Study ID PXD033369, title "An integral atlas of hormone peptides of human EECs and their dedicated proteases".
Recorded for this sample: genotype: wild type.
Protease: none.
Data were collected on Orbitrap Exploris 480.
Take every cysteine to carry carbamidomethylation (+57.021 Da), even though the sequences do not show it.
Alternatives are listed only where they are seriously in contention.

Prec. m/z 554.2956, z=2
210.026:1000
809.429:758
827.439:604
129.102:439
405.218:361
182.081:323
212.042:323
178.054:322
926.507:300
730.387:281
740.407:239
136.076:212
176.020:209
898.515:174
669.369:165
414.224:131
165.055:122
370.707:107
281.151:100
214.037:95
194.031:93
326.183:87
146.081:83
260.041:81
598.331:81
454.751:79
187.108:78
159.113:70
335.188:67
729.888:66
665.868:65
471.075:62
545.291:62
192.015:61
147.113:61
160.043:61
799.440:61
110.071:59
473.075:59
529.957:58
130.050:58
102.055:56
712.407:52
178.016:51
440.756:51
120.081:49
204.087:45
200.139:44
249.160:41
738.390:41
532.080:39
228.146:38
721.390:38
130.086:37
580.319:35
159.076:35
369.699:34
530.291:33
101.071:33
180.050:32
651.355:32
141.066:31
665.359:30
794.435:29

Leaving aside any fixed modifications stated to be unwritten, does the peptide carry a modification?
No, none.

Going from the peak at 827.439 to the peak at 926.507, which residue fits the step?
It works out to 99.068, which fits valine (V) (residue mass 99.068).

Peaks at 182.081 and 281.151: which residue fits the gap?
Gap 99.070: valine (V), residue mass 99.068.

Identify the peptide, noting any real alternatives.
ARPVSSAASVY
How sure: almost certain, 99%
Alternatives: none

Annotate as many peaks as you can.
809.43 [b9-18]; 827.44 [b9]; 405.22 [b9-18(2+)]; 182.08 [y1]; 926.51 [b10]; 740.41 [b8]; 136.08 [imm Y]; 898.52 [a10]; 669.37 [b7]; 414.22 [b9(2+)]; 370.71 [b8(2+)]; 281.15 [y2]; 326.18 [b7-18(2+)]; 598.33 [b6]; 454.75 [b10-18(2+)]; 187.11 [VS internal]; 159.11 [VS-28 internal]; 335.19 [b7(2+)]; 545.29 [parent-18(2+)]; 799.44 [a9]; 712.41 [a8]; 228.15 [b2]; 580.32 [b6-18]; 159.08 [SA internal]; 651.36 [b7-18]; 141.07 [SA-18 internal]

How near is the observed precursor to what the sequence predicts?
Since the calculated m/z is 554.2933, the error works out to +4.2 ppm.

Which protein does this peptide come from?
Keratin, type I cytoskeletal 18 (KRT18, P05783), residues 26 to 36.